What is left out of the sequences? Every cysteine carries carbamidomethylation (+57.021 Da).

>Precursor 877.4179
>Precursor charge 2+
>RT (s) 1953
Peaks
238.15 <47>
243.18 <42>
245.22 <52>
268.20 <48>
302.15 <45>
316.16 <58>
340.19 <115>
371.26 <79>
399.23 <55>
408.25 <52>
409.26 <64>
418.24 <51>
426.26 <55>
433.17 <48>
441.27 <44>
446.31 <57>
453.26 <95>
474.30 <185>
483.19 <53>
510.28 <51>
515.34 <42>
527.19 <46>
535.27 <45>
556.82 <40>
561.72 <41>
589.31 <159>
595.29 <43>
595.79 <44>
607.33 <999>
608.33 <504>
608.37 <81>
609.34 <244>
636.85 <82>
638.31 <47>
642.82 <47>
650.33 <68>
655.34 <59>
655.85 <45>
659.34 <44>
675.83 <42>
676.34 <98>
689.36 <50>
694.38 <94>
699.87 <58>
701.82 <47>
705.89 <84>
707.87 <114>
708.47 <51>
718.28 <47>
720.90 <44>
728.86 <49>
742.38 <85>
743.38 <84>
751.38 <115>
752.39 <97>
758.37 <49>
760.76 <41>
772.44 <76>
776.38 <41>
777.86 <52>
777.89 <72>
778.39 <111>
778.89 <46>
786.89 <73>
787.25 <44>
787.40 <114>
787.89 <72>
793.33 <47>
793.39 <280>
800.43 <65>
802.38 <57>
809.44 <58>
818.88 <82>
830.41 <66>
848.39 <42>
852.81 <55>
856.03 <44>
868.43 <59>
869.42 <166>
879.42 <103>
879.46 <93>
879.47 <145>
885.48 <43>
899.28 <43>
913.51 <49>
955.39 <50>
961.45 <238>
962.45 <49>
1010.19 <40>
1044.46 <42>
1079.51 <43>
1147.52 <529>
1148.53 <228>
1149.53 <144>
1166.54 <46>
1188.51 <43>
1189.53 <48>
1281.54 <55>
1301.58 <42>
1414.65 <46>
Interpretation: NKSSATSGDIWPGLSAY (99%)
PTMs: none; Calculated mass: 1752.8319 Da; Intensity explained: 44%; Cleavages seen: 10 of 16; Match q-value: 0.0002; Measured neutral mass: 1752.821 Da; Order taken from the database: N1-K2, S3-T6, G8-D9, A16-Y17
Annotation:
243.18 → b2
302.15 → a3
340.19 → y3
399.23 → b4-H2O
453.26 → y4
510.28 → y5
589.31 → b6
607.33 → y6
608.33 → y6+i
659.34 → b7-NH3
676.34 → b7
707.87 → b14²⁺
751.38 → b15²⁺
793.39 → y7
830.41 → b9-H2O
848.39 → b9
961.45 → b10
962.45 → b10+i
1147.52 → b11
1148.53 → b11+i
1301.58 → b13
1414.65 → b14

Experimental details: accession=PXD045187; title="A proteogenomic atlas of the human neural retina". The sample was prepared from Homo sapiens. The sample: material: neural retina; clinical group: healthy (no visual impairment). The peptides result from digestion with chymotrypsin. For these measurements the instrument was timsTOF Pro 2. Fragments were measured at unit resolution, so match them within 0.5 m/z.